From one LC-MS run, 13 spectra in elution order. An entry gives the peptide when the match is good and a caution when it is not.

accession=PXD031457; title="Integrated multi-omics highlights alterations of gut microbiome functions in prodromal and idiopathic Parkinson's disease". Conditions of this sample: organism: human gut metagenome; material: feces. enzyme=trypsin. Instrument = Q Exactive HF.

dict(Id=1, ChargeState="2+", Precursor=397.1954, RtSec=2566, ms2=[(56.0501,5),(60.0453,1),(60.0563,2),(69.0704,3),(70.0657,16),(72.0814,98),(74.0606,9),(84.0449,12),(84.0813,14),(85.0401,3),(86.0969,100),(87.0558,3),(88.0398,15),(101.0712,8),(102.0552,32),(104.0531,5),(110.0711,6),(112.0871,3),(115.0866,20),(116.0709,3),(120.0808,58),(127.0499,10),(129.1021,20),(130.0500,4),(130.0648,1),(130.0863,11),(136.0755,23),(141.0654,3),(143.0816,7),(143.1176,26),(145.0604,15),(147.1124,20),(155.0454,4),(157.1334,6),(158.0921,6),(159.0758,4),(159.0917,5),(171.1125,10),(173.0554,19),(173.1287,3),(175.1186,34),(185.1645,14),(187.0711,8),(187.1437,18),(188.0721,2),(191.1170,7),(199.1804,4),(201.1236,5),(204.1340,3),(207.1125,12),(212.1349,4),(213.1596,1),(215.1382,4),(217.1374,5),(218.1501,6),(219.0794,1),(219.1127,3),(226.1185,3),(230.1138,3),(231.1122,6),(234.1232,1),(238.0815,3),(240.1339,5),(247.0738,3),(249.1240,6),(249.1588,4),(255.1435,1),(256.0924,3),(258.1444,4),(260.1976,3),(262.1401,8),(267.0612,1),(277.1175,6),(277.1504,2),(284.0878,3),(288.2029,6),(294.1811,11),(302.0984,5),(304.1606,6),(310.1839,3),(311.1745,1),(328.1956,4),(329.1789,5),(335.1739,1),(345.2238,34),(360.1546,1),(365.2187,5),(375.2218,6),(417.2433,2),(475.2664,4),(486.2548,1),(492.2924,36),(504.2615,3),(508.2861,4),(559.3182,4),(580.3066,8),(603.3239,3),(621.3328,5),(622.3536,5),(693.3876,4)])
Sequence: DGEFGIR
Conf.: moderate
Annotated peaks: 175.1186 [y1]; 288.2029 [y2]; 345.2238 [y3]; 492.2924 [y4]; 621.3328 [y5]; 311.1745 [y5++]; 173.0554 [b2]; 302.0984 [b3]; 158.0921 [y1-NH3]; 328.1956 [y3-NH3]; 475.2664 [y4-NH3]; 603.3239 [y5-H2O]; 155.0454 [b2-H2O]; 284.0878 [b3-H2O]; 88.0398 [a1]; 145.0604 [a2]; 84.0449 [immonium E-H2O]; 86.0969 [immonium L/I]; 102.0552 [immonium E]; 112.0871 [immonium R-NH3]; 120.0808 [immonium F]

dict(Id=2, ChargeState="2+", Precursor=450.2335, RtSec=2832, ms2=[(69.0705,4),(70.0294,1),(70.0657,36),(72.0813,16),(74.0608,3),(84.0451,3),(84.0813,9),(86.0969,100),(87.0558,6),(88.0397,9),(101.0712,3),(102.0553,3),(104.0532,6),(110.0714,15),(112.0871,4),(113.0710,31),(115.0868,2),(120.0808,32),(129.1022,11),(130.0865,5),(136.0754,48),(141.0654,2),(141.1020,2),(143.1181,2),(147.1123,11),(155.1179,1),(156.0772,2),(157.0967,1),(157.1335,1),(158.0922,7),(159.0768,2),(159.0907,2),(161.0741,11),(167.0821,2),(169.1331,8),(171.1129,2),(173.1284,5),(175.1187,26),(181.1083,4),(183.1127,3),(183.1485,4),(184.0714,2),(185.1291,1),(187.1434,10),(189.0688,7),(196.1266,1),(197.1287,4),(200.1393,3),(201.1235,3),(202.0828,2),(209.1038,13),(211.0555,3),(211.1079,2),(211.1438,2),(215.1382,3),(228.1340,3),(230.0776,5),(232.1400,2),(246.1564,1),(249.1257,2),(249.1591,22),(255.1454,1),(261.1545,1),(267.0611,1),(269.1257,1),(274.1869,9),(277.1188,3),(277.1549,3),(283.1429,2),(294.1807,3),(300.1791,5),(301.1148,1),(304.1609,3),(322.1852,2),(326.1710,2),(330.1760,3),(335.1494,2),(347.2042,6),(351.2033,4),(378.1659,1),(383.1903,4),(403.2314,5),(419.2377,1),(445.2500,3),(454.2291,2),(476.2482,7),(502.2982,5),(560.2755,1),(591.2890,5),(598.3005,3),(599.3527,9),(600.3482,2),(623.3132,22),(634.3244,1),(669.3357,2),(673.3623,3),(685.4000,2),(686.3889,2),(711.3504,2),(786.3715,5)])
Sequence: IYFETAR
Conf.: strong
Annotated peaks: 175.1187 [y1]; 246.1564 [y2]; 347.2042 [y3]; 476.2482 [y4]; 623.3132 [y5]; 786.3715 [y6]; 277.1549 [b2]; 158.0922 [y1-NH3]; 330.1760 [y3-NH3]; 249.1591 [a2]; 249.1257 [internal-FE-CO]; 277.1188 [internal-FE]; 378.1659 [internal-FET]; 74.0608 [immonium T]; 84.0451 [immonium E-H2O]; 86.0969 [immonium L/I]; 102.0553 [immonium E]; 112.0871 [immonium R-NH3]; 120.0808 [immonium F]; 136.0754 [immonium Y]

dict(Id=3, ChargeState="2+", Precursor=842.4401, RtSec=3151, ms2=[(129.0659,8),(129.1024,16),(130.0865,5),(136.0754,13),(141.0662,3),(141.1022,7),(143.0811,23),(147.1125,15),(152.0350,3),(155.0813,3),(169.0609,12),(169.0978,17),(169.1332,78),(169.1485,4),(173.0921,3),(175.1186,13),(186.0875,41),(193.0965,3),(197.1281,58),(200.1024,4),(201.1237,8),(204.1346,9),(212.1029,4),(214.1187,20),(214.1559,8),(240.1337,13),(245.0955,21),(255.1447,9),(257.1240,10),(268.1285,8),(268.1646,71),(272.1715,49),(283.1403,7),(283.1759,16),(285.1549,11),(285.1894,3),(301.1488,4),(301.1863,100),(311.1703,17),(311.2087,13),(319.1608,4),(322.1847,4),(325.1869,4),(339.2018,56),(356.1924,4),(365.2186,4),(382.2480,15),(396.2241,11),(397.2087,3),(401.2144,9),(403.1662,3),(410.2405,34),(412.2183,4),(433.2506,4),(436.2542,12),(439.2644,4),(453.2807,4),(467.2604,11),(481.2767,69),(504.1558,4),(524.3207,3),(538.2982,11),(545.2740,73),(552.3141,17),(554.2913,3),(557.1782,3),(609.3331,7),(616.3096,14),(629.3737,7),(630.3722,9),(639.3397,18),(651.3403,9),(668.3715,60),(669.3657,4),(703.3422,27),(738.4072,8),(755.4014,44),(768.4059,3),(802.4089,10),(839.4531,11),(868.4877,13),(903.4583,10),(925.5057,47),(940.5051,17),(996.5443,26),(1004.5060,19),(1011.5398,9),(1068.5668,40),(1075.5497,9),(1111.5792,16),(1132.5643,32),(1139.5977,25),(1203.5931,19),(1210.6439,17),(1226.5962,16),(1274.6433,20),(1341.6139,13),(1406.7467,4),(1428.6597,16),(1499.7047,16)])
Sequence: none found

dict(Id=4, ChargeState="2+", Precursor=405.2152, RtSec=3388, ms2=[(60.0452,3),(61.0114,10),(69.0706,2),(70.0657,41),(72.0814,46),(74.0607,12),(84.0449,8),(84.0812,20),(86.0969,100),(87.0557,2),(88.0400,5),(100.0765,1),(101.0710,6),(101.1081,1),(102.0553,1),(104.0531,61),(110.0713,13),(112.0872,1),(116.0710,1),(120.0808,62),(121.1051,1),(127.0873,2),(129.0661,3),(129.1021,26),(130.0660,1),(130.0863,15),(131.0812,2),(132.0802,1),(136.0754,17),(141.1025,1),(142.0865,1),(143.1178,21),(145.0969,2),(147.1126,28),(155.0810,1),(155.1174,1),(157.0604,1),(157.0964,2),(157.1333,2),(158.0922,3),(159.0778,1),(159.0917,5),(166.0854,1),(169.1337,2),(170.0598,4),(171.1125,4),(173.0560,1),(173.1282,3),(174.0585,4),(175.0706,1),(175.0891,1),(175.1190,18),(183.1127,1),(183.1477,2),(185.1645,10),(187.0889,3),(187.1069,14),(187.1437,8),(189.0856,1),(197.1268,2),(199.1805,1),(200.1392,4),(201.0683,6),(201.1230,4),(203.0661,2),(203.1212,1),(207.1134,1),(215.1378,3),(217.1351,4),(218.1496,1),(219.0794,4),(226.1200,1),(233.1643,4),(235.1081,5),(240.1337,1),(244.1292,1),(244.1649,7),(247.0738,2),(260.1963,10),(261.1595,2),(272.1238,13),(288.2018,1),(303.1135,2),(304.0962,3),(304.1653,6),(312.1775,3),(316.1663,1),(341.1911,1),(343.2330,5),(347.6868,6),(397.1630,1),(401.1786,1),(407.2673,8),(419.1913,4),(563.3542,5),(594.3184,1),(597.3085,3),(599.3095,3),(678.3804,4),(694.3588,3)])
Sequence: MDGVFLK
Conf.: moderate
Annotated peaks: 147.1126 [y1]; 260.1963 [y2]; 407.2673 [y3]; 563.3542 [y5]; 678.3804 [y6]; 247.0738 [b2]; 304.0962 [b3]; 129.1021 [y1-H2O]; 130.0863 [y1-NH3]; 219.0794 [a2]; 157.0964 [internal-GV]; 173.0560 [internal-DG]; 233.1643 [internal-FL-CO]; 261.1595 [internal-FL]; 272.1238 [internal-DGV]; 304.1653 [internal-GVF]; 419.1913 [internal-DGVF]; 72.0814 [immonium V]; 84.0812 [immonium K-NH3]; 86.0969 [immonium L/I]; 88.0400 [immonium D]; 101.1081 [immonium K]; 104.0531 [immonium M]; 120.0808 [immonium F]

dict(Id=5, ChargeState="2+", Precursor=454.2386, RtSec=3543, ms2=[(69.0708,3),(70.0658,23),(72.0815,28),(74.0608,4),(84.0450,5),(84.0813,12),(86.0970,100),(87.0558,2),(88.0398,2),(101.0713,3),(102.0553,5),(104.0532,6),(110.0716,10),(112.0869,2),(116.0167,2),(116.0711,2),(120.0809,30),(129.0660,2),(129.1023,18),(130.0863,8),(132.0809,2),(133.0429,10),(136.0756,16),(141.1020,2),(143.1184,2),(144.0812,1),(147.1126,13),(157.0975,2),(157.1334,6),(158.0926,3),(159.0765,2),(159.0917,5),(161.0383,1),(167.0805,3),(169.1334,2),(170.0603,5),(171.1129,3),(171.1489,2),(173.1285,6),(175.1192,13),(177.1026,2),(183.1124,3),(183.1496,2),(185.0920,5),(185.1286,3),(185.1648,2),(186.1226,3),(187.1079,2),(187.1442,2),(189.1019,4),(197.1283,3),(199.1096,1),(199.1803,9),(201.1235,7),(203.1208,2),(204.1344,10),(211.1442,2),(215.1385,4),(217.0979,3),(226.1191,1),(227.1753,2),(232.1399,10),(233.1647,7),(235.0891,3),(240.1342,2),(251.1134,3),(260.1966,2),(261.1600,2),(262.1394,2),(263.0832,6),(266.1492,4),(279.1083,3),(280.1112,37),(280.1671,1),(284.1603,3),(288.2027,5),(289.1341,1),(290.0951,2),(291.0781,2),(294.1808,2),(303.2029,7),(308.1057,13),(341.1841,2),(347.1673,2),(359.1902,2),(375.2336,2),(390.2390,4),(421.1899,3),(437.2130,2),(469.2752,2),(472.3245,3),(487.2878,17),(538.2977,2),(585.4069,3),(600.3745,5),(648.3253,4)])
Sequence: C(cam)FIPSVGK
Conf.: strong
Annotated peaks: 147.1126 [y1]; 204.1344 [y2]; 303.2029 [y3]; 390.2390 [y4]; 487.2878 [y5]; 600.3745 [y6]; 308.1057 [b2]; 421.1899 [b3]; 129.1023 [y1-H2O]; 130.0863 [y1-NH3]; 186.1226 [y2-H2O]; 187.1079 [y2-NH3]; 469.2752 [y5-H2O]; 290.0951 [b2-H2O]; 133.0429 [a1]; 280.1112 [a2]; 157.0975 [internal-VG]; 167.0805 [internal-PS-H2O]; 183.1496 [internal-IP-CO]; 185.0920 [internal-PS]; 211.1442 [internal-IP]; 233.1647 [internal-FI-CO]; 261.1600 [internal-FI]; 266.1492 [internal-PSV-H2O]; 284.1603 [internal-PSV]; 341.1841 [internal-PSVG]; 70.0658 [immonium P]; 72.0815 [immonium V]; 84.0813 [immonium K-NH3]; 86.0970 [immonium L/I]; 120.0809 [immonium F]

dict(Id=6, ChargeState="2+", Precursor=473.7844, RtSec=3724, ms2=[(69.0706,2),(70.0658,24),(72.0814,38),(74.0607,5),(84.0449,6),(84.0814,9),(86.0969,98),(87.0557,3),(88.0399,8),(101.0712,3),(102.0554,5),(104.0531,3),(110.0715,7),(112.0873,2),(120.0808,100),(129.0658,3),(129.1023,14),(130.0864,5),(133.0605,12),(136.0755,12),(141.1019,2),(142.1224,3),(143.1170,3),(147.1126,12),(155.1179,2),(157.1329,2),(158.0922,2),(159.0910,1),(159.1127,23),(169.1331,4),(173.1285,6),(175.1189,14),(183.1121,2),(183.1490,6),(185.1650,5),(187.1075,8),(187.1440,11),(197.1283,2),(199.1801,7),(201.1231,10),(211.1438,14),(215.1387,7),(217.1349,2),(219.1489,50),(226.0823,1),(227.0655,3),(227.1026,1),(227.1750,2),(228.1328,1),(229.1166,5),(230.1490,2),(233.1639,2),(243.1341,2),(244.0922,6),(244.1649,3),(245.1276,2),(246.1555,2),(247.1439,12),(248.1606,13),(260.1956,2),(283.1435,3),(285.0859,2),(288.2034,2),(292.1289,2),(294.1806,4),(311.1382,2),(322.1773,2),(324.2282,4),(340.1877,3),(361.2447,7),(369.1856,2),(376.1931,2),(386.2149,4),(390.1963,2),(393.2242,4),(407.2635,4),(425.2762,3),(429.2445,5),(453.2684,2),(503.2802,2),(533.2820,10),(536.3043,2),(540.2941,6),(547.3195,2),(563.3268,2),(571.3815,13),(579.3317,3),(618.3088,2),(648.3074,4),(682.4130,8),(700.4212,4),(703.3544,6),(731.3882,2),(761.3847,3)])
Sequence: FVEPLITK
Conf.: weak
Annotated peaks: 147.1126 [y1]; 248.1606 [y2]; 361.2447 [y3]; 571.3815 [y5]; 700.4212 [y6]; 247.1439 [b2]; 129.1023 [y1-H2O]; 130.0864 [y1-NH3]; 230.1490 [y2-H2O]; 682.4130 [y6-H2O]; 219.1489 [a2]; 183.1490 [internal-PL-CO]; 187.1440 [internal-IT-CO]; 197.1283 [internal-IT-H2O]; 199.1801 [internal-LI-CO]; 201.1231 [internal-VE-CO]; 211.1438 [internal-PL]; 215.1387 [internal-IT]; 227.1026 [internal-EP]; 227.1750 [internal-LI]; 229.1166 [internal-VE]; 322.1773 [internal-EPL-H2O]; 324.2282 [internal-PLI]; 340.1877 [internal-EPL]; 425.2762 [internal-PLIT]; 453.2684 [internal-EPLI]; 70.0658 [immonium P]; 72.0814 [immonium V]; 74.0607 [immonium T]; 84.0449 [immonium E-H2O]; 84.0814 [immonium K-NH3]; 86.0969 [immonium L/I]; 102.0554 [immonium E]; 120.0808 [immonium F]

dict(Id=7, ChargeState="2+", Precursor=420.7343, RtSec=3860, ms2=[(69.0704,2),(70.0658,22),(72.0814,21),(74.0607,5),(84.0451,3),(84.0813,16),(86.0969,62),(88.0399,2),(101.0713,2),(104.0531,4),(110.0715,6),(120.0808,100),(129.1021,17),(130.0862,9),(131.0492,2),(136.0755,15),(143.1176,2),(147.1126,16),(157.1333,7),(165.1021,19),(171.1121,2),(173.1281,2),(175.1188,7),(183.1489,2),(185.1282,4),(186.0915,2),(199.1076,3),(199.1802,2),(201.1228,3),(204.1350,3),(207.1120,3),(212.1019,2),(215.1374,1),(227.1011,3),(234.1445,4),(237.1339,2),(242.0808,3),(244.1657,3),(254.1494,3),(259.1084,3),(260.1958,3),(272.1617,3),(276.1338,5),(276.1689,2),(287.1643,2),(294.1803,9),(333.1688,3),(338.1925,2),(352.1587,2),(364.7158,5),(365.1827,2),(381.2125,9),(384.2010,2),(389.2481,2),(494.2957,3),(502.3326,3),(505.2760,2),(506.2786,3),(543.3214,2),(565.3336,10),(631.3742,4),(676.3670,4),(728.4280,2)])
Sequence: FQAFLSK
Conf.: weak
Annotated peaks: 147.1126 [y1]; 234.1445 [y2]; 494.2957 [y4]; 565.3336 [y5]; 276.1338 [b2]; 129.1021 [y1-H2O]; 130.0862 [y1-NH3]; 676.3670 [y6-NH3]; 338.1925 [y6-H2O++]; 259.1084 [b2-NH3]; 173.1281 [internal-LS-CO]; 201.1228 [internal-LS]; 84.0451 [immonium Q-NH3]; 84.0813 [immonium K-NH3]; 86.0969 [immonium L/I]; 101.0713 [immonium Q]; 120.0808 [immonium F]

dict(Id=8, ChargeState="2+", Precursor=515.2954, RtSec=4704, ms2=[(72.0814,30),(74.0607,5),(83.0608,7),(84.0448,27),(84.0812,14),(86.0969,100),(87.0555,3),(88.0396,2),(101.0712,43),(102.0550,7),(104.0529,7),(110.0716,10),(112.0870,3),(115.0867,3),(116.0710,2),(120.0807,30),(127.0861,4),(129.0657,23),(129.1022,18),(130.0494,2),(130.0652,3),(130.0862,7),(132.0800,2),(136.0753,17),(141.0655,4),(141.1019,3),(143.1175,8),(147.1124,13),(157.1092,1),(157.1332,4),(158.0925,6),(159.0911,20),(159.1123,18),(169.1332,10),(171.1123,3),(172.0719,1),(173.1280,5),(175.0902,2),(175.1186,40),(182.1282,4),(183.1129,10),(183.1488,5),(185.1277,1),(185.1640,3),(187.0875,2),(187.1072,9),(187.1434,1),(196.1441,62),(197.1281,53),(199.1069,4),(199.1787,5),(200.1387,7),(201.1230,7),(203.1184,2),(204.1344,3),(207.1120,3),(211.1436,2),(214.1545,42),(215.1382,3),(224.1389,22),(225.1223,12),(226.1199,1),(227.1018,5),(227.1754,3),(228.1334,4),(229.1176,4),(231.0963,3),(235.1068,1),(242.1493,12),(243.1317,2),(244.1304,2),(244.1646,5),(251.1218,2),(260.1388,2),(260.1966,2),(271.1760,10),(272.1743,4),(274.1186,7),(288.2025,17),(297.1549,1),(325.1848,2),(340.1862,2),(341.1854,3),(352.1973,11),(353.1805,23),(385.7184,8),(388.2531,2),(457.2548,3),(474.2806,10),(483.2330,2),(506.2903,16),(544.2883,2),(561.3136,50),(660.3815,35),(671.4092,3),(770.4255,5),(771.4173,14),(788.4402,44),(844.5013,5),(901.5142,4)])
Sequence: QIQVSWLR
Conf.: very strong
Annotated peaks: 175.1186 [y1]; 288.2025 [y2]; 474.2806 [y3]; 561.3136 [y4]; 660.3815 [y5]; 788.4402 [y6]; 242.1493 [b2]; 157.1092 [y1-H2O]; 158.0925 [y1-NH3]; 271.1760 [y2-NH3]; 457.2548 [y3-NH3]; 544.2883 [y4-NH3]; 770.4255 [y6-H2O]; 771.4173 [y6-NH3]; 385.7184 [y6-H2O++]; 224.1389 [b2-H2O]; 225.1223 [b2-NH3]; 352.1973 [b3-H2O]; 353.1805 [b3-NH3]; 101.0712 [a1]; 214.1545 [a2]; 506.2903 [prec-H2O++]; 159.1123 [internal-VS-CO]; 187.1072 [internal-VS]; 200.1387 [internal-QV-CO]; 228.1334 [internal-QV]; 274.1186 [internal-SW]; 72.0814 [immonium V]; 84.0448 [immonium Q-NH3]; 86.0969 [immonium L/I]; 112.0870 [immonium R-NH3]; 159.0911 [immonium W]

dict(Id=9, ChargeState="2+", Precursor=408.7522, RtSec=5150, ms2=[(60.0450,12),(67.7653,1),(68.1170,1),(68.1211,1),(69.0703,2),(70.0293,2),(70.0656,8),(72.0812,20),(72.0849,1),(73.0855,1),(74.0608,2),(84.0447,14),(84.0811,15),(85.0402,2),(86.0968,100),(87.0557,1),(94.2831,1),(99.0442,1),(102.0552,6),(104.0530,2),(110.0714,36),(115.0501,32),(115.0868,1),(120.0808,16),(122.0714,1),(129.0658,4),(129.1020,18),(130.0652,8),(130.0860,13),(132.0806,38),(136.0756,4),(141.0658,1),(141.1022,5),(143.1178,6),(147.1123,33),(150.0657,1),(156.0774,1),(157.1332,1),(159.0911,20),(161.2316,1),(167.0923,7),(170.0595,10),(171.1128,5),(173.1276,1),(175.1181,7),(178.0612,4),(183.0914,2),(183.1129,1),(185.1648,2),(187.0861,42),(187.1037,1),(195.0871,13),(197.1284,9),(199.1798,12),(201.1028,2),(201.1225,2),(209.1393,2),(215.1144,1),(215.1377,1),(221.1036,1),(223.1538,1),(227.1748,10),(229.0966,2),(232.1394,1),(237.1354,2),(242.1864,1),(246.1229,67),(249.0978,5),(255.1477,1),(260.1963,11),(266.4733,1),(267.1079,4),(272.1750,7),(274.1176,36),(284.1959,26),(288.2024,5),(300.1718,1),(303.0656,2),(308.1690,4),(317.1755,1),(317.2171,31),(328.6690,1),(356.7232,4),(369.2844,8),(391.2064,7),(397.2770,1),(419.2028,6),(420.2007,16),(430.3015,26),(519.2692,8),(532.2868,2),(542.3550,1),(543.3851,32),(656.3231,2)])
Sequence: SWILGLK
Conf.: moderate
Annotated peaks: 147.1123 [y1]; 260.1963 [y2]; 317.2171 [y3]; 430.3015 [y4]; 543.3851 [y5]; 274.1176 [b2]; 129.1020 [y1-H2O]; 130.0860 [y1-NH3]; 242.1864 [y2-H2O]; 356.7232 [y6-NH3++]; 60.0450 [a1]; 246.1229 [a2]; 143.1178 [internal-LG-CO]; 171.1128 [internal-LG]; 199.1798 [internal-IL-CO]; 227.1748 [internal-IL]; 272.1750 [internal-WI-CO]; 284.1959 [internal-ILG]; 300.1718 [internal-WI]; 397.2770 [internal-ILGL]; 84.0811 [immonium K-NH3]; 86.0968 [immonium L/I]; 159.0911 [immonium W]

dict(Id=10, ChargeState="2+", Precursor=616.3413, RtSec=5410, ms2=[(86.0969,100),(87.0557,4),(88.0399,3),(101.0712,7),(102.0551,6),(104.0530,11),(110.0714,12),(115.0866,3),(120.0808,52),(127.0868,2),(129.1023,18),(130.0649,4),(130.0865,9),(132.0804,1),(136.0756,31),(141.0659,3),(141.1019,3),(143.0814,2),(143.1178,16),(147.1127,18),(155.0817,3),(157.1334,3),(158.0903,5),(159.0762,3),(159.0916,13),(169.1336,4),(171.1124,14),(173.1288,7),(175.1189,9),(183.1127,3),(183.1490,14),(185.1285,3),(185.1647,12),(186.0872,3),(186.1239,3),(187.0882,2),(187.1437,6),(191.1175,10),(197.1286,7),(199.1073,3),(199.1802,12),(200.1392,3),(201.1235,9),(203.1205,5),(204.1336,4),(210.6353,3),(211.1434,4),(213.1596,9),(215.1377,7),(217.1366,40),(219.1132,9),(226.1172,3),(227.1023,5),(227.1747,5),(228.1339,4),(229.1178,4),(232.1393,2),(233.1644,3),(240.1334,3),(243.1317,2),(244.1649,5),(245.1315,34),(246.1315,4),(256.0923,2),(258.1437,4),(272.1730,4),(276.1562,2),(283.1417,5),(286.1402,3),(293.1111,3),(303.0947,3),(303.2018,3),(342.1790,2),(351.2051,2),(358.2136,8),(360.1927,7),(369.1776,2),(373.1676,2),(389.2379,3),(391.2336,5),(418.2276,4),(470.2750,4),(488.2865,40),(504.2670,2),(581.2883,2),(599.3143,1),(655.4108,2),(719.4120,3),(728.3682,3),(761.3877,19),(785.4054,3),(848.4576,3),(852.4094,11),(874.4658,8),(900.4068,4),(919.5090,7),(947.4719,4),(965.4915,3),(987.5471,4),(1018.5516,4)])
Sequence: MLIIGSEPPFK
Conf.: moderate
Annotated peaks: 147.1127 [y1]; 391.2336 [y3]; 488.2865 [y4]; 761.3877 [y7]; 874.4658 [y8]; 987.5471 [y9]; 245.1315 [b2]; 358.2136 [b3]; 129.1023 [y1-H2O]; 130.0865 [y1-NH3]; 470.2750 [y4-H2O]; 599.3143 [y5-H2O]; 217.1366 [a2]; 143.1178 [internal-IG-CO]; 171.1124 [internal-IG]; 199.1073 [internal-EP-CO]; 199.1802 [internal-LI-CO]; 227.1023 [internal-EP]; 227.1747 [internal-LI]; 240.1334 [internal-IGS-H2O]; 258.1437 [internal-IGS]; 342.1790 [internal-PPF]; 86.0969 [immonium L/I]; 102.0551 [immonium E]; 104.0530 [immonium M]; 120.0808 [immonium F]

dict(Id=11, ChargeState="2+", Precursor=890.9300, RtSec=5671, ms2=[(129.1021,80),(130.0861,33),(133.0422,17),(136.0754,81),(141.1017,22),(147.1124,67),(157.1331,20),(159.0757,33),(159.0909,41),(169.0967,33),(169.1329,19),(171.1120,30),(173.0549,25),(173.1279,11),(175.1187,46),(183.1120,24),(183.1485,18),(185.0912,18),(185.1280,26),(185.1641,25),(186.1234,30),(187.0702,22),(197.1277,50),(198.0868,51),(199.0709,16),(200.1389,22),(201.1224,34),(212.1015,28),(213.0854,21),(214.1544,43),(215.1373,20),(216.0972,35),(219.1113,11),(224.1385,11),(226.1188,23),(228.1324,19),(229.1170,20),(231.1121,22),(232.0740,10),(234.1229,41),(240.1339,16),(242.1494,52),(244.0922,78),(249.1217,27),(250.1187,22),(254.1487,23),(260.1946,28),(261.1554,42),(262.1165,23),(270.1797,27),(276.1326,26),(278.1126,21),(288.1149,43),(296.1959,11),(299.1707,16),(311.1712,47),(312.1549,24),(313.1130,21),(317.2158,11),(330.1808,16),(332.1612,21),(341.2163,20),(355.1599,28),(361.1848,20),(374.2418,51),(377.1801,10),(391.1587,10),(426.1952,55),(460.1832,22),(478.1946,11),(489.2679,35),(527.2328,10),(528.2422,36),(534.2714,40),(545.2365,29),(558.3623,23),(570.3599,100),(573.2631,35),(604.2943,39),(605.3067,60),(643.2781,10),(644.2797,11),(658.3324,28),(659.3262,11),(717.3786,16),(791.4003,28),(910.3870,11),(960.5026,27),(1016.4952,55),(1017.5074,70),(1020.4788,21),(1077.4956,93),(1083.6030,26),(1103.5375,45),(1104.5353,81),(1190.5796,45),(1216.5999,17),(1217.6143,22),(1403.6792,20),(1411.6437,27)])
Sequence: none found

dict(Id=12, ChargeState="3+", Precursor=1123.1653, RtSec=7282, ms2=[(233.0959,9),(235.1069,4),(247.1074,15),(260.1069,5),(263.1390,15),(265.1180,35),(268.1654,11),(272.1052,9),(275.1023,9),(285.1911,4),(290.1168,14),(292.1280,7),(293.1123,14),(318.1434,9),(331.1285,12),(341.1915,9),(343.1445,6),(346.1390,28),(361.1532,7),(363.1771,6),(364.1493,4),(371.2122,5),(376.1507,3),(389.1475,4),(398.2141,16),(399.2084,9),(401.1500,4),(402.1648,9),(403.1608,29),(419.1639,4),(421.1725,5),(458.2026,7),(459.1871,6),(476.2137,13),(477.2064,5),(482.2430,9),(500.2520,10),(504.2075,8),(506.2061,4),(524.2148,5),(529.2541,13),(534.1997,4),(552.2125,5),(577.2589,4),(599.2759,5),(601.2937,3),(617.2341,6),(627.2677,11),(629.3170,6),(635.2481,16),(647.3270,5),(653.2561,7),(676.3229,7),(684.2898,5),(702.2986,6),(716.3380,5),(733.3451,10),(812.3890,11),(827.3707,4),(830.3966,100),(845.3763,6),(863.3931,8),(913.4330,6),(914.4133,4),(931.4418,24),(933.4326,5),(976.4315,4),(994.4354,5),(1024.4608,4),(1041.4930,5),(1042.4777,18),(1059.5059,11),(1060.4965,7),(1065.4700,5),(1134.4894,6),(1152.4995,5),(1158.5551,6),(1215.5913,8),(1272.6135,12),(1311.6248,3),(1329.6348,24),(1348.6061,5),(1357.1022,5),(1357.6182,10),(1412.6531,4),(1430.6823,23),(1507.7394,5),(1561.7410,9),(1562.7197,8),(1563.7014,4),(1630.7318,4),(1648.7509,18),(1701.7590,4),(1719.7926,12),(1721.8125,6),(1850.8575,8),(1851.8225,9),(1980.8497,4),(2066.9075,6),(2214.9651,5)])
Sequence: unidentified

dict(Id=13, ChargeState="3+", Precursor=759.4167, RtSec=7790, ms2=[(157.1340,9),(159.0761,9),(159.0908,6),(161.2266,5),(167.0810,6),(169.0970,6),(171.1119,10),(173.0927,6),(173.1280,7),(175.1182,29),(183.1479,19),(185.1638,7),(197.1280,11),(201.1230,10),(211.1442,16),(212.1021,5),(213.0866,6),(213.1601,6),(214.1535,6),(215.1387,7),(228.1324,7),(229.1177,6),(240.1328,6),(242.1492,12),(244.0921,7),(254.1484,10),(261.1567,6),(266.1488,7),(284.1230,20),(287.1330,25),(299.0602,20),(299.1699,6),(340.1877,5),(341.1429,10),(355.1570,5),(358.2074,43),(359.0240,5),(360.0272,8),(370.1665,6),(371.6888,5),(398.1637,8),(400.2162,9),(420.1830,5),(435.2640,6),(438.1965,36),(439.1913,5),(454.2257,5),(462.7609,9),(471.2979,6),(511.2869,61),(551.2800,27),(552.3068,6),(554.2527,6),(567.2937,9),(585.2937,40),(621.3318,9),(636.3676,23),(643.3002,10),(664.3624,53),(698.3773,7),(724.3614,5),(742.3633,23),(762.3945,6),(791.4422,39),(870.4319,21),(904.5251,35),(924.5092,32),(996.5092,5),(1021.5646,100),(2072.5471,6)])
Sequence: no confident match